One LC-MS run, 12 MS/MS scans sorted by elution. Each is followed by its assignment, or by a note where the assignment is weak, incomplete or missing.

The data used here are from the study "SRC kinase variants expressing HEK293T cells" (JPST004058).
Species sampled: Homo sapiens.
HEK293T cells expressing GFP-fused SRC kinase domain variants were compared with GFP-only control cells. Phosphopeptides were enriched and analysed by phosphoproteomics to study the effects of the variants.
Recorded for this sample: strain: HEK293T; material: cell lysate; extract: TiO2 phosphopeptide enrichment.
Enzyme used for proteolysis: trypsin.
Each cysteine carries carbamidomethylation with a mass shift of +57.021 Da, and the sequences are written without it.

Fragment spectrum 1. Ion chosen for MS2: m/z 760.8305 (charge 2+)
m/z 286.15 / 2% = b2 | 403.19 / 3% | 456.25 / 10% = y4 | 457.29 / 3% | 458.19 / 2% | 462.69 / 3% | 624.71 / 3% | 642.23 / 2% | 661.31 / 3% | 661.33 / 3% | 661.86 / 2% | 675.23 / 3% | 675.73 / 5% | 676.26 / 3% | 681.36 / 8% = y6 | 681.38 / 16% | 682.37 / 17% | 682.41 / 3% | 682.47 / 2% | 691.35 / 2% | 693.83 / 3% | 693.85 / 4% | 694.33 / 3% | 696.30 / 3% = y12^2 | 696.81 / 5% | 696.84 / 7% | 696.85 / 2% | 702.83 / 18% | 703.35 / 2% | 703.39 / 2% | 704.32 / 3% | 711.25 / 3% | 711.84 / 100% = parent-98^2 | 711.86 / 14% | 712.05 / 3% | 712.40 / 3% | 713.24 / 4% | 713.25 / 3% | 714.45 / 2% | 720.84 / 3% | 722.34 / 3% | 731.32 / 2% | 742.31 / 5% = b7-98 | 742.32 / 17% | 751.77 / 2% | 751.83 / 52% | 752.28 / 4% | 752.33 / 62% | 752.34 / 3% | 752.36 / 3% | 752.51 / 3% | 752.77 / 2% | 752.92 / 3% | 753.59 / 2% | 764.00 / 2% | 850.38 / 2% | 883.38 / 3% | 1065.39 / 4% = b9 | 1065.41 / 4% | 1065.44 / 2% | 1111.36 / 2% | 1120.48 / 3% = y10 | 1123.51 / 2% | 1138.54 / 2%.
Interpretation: ERDGQSS[Phospho]PQPSPR (prob. 0.75); ERDGQS[Phospho]SPQPSPR (prob. 0.25)

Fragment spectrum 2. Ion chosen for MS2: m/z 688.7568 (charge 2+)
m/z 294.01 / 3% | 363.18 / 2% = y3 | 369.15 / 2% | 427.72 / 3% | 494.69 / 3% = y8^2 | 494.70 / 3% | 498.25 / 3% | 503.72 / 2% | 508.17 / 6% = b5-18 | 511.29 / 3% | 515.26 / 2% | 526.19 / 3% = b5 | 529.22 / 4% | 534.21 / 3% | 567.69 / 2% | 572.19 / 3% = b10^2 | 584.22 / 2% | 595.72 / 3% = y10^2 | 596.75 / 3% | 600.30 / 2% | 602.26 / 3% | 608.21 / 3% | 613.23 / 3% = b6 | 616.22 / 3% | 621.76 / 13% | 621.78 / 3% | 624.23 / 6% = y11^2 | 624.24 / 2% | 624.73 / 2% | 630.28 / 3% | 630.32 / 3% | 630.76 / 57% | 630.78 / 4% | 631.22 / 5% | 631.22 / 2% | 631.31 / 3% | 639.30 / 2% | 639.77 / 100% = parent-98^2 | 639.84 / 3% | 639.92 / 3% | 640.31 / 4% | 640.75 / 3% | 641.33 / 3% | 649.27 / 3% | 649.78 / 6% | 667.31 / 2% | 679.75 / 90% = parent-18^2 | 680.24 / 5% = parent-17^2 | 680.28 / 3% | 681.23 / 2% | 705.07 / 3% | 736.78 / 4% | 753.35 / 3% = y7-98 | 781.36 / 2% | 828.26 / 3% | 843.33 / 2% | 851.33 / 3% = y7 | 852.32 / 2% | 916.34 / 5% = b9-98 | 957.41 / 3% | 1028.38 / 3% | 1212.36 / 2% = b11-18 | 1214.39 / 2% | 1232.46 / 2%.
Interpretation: EGSDHSS[Phospho]SFESK (prob. 0.50); EGSDHSSS[Phospho]FESK (prob. 0.30); EGSDHS[Phospho]SSFESK (prob. 0.10); EGSDHSSSFES[Phospho]K (prob. 0.10)

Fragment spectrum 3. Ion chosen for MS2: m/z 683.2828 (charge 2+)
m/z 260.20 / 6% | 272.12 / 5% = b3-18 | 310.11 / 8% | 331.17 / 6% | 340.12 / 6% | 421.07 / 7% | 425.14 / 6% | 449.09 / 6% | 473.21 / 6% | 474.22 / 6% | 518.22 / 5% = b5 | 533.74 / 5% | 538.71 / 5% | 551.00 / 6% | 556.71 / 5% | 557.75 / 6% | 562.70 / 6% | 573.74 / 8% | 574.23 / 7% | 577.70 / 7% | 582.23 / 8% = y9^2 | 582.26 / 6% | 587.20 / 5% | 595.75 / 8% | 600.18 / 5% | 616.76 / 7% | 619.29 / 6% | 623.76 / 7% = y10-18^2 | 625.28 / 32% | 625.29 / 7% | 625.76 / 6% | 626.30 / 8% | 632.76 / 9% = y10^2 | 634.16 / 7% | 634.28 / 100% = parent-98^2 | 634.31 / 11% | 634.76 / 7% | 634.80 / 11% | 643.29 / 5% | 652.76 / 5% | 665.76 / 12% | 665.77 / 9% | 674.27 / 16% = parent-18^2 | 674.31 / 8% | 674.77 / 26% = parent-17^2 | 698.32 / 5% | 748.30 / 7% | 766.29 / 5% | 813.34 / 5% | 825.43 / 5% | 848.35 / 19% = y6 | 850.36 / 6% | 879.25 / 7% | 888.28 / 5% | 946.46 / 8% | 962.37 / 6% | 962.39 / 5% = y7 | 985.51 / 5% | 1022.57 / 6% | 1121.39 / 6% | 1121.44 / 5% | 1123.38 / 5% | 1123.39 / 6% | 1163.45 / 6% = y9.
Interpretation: TTSNNTY[Phospho]EVEK (prob. 0.90)
Molecular formula: C53H85N14O26P; Intensity explained: 36%; Cleavages seen: 4 of 10; Order not shown by the fragments: S3-N4, T6-K11

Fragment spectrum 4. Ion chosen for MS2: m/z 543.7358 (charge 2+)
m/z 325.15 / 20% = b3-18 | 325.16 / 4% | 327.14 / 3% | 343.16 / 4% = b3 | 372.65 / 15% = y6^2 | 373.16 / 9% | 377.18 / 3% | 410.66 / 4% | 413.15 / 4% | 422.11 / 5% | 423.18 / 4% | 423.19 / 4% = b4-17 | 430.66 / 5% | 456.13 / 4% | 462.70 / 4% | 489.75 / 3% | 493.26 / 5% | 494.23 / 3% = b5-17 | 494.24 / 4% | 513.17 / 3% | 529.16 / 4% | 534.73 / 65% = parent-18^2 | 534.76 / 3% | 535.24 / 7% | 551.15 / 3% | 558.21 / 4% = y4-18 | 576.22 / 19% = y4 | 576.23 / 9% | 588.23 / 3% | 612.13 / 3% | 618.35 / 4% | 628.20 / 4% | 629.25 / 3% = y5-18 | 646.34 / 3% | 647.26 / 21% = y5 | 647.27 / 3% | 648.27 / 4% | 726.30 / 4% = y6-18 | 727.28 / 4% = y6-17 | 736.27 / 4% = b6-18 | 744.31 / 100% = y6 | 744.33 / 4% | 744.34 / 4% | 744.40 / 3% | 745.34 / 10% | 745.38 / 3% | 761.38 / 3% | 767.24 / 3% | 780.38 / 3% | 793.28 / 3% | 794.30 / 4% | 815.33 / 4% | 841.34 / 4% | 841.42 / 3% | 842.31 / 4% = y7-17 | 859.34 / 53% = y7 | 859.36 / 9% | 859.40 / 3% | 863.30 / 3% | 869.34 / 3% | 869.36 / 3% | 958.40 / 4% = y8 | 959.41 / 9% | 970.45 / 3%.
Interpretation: QVDPAY[Phospho]TGR (prob. 0.99)
Molecular formula: C43H68N13O18P; Intensity explained: 63%; Cleavages seen: 5 of 8; Order not shown by the fragments: Y6-R9

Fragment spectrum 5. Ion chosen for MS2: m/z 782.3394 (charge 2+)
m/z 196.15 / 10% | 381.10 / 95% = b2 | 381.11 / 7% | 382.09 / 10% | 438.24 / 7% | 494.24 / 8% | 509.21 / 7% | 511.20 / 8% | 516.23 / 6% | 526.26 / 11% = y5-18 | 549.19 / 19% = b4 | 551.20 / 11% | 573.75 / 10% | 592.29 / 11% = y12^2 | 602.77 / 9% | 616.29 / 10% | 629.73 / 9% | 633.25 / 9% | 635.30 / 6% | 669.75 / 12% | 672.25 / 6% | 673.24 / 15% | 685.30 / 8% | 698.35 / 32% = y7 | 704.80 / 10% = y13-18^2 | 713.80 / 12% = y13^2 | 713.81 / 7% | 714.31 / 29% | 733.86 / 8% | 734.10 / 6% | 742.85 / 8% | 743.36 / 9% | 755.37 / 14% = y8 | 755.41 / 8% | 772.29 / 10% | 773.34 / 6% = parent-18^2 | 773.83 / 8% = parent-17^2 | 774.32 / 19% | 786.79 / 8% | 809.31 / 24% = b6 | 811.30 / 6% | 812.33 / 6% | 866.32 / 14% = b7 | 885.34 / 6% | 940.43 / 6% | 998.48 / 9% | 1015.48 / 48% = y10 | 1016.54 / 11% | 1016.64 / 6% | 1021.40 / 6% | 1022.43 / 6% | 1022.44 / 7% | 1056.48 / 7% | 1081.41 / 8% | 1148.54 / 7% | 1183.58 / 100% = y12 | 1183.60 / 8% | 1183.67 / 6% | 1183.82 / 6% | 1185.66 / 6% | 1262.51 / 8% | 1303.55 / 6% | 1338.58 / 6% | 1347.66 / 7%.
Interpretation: HY[Phospho]PAPYGPGPGQDK (prob. 0.90)
Molecular formula: C68H95N18O23P; Intensity explained: 49%; Cleavages seen: 5 of 13; Order not shown by the fragments: P3-A4, P5-Y6, P8-K14

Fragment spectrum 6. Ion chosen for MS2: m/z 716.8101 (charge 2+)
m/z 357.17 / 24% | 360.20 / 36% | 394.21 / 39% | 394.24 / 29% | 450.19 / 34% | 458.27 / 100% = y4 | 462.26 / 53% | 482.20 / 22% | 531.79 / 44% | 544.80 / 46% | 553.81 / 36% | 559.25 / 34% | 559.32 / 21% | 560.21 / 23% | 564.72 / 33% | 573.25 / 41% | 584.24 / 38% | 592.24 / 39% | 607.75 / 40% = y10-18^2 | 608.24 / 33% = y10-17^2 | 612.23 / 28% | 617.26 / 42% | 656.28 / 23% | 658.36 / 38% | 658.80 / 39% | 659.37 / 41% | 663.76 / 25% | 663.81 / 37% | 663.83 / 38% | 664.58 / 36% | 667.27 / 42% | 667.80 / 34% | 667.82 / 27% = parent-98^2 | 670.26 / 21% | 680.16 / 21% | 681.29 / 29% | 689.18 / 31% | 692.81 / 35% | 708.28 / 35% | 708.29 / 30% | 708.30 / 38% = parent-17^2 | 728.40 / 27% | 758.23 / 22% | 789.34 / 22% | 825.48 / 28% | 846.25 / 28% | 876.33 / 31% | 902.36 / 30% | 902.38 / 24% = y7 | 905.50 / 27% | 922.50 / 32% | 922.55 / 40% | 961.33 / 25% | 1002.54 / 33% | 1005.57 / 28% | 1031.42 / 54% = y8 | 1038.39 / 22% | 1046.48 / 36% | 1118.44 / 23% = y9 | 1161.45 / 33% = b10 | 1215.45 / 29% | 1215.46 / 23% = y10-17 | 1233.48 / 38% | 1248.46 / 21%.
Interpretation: SLNSENSY[Phospho]VSPR (prob. 0.85); SLNSENS[Phospho]YVSPR (prob. 0.05)
Molecular formula: C56H90N17O25P; Intensity explained: 19%; Cleavages seen: 5 of 11; Order not shown by the fragments: S1-N3, N6-Y8, V9-S10, P11-R12

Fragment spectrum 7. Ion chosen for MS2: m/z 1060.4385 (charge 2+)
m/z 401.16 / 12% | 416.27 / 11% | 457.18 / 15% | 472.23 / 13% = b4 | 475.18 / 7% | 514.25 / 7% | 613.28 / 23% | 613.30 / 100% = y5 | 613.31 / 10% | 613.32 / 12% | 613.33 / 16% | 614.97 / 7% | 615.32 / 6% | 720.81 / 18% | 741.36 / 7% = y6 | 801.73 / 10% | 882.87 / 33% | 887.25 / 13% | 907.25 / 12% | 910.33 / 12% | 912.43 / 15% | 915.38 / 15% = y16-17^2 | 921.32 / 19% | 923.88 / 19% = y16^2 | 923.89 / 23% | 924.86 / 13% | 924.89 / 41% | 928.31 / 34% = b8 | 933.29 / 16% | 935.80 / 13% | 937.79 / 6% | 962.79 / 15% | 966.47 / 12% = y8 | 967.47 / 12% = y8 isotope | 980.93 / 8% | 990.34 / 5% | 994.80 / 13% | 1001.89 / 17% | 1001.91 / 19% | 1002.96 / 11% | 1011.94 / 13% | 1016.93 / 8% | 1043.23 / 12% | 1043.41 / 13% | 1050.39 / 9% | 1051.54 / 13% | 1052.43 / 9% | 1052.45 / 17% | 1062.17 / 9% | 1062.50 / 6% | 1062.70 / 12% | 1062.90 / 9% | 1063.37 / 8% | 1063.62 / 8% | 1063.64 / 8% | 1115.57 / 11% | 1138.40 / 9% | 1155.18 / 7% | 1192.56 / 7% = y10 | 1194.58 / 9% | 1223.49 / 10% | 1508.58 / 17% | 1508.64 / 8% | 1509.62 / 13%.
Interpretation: CLPTSDSS[Phospho]PEPQQPPEDR (prob. 0.55); CLPTSDS[Phospho]SPEPQQPPEDR (prob. 0.25); CLPTS[Phospho]DSSPEPQQPPEDR (prob. 0.10)

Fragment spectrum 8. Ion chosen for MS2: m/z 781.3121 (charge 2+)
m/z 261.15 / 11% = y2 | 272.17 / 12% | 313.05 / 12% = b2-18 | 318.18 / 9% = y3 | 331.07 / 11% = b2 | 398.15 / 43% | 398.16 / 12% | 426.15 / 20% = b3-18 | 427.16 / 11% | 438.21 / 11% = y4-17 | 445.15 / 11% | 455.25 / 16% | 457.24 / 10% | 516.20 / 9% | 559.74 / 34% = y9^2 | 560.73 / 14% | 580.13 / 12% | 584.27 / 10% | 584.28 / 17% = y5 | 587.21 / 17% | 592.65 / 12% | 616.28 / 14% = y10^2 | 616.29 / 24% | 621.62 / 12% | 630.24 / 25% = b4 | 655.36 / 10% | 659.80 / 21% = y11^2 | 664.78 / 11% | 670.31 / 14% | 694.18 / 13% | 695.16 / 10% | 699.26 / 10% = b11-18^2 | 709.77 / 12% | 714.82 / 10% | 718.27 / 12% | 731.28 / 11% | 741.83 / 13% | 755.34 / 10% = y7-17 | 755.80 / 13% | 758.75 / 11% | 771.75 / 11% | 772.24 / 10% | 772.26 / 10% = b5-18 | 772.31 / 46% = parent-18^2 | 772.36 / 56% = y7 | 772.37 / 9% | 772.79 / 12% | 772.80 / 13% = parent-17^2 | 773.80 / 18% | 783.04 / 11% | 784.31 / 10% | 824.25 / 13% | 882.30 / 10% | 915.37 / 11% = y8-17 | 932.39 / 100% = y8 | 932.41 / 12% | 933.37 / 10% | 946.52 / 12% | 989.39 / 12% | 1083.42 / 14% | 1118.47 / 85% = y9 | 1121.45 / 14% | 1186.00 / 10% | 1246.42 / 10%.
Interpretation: Y[Phospho]SIWCSTEHGNK (prob. 0.99)
Molecular formula: C64H93N18O24PS; Intensity explained: 48%; Cleavages seen: 8 of 11; Order not shown by the fragments: S6-T7, E8-H9, N11-K12

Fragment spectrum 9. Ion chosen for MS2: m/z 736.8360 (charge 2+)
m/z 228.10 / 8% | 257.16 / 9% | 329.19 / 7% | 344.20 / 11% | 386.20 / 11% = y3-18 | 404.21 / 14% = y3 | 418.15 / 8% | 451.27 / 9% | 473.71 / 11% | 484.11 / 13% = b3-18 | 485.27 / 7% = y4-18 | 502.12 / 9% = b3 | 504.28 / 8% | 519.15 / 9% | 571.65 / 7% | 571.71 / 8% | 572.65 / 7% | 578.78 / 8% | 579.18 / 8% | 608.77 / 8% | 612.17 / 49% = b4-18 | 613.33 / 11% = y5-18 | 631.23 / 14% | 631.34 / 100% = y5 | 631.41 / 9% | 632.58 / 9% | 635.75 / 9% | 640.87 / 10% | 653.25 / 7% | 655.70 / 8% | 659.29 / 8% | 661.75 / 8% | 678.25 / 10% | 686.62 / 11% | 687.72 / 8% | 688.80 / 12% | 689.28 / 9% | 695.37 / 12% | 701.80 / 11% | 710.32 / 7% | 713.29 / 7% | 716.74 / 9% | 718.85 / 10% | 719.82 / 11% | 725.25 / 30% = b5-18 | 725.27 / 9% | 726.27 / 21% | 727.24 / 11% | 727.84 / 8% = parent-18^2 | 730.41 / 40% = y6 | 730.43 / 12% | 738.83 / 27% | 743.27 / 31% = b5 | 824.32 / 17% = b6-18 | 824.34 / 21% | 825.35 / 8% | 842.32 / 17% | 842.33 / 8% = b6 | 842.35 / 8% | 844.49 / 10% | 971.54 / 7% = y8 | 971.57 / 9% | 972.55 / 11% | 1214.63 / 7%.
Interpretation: EEY[Phospho]QLVQVEQK (prob. 0.90)
Molecular formula: C61H98N15O25P; Intensity explained: 42%; Cleavages seen: 4 of 10; Order not shown by the fragments: E1-Y3, Q4-L5, Q7-V8, E9-K11

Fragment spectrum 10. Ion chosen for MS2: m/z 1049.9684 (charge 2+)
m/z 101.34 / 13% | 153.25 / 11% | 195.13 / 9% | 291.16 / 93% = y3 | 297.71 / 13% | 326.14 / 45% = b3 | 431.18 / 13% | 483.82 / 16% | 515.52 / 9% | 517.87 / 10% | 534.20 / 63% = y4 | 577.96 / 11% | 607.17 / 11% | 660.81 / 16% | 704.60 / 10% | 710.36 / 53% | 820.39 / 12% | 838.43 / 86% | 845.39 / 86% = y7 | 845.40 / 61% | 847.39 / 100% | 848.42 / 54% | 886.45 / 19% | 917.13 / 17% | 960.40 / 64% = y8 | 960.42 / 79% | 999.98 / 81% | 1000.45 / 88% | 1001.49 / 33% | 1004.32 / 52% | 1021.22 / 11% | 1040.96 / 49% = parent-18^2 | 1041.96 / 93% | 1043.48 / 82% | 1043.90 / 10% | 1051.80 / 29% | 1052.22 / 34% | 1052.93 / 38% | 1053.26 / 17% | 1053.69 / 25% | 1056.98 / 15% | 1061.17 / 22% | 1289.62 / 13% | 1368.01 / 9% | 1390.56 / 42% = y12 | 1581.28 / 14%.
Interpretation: THSVNGITEEADPTIY[Phospho]SGK (prob. 0.90)
Molecular formula: C86H136N23O36P; Intensity explained: 26%; Cleavages seen: 6 of 18; Order not shown by the fragments: T1-S3, V4-I7, T8-A11, P13-I15, S17-K19

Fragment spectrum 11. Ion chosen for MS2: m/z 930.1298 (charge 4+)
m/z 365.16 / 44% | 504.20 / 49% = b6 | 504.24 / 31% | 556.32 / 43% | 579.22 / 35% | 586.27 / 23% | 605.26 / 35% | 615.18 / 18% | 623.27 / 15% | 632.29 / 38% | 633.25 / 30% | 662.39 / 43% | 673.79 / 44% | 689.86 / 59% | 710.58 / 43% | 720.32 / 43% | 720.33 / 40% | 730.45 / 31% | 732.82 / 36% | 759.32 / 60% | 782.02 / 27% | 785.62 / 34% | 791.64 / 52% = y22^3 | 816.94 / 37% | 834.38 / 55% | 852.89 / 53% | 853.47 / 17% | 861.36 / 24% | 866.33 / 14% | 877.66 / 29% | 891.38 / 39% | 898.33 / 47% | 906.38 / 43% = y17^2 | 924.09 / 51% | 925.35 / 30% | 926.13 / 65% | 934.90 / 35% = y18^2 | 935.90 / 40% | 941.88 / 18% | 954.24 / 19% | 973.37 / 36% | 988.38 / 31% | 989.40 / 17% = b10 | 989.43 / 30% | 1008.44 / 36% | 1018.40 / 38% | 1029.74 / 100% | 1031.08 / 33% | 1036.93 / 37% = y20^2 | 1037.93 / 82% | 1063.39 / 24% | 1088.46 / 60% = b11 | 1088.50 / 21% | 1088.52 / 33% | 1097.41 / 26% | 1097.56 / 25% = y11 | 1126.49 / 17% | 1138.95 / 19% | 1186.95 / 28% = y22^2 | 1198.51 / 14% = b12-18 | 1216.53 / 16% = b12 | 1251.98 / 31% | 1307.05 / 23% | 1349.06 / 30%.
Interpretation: QGSGSSQPMEVQEGY[Phospho]GFGSGDDPY[Phospho]SSAEPHVSGVK (prob. 0.90)
Molecular formula: C150H223N41O64P2S; Intensity explained: 16%; Cleavages seen: 9 of 34; Order not shown by the fragments: Q1-S6, Q7-E10, G14-Y15, G16-F17, S19-Y24, S25-K35

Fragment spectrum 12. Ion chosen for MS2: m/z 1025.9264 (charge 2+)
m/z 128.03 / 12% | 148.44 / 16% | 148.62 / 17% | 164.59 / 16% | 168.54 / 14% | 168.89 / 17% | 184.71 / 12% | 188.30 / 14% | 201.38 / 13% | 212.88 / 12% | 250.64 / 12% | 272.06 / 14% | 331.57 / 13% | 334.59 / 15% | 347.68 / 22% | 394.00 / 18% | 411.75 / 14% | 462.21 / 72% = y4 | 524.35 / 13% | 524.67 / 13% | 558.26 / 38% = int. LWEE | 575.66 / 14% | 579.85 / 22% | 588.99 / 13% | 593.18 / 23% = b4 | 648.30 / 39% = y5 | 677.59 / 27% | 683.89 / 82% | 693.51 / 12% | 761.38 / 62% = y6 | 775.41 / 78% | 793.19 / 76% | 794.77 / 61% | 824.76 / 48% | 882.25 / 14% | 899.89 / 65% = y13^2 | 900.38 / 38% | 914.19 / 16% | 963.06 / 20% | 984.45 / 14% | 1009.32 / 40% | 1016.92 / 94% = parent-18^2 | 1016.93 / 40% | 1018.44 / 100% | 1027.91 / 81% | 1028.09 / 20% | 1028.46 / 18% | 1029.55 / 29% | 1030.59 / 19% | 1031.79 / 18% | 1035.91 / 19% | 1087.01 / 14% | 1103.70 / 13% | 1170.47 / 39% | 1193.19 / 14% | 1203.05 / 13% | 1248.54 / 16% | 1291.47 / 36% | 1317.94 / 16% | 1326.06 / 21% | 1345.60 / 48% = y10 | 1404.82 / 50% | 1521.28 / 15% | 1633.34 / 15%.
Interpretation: DHPY[Phospho]IQY[Phospho]NVLWEEGK (prob. 0.90)
Molecular formula: C88H125N21O32P2; Intensity explained: 23%; Cleavages seen: 6 of 14; Order not shown by the fragments: D1-H2, P3-Y4, Q6-V9, E12-K15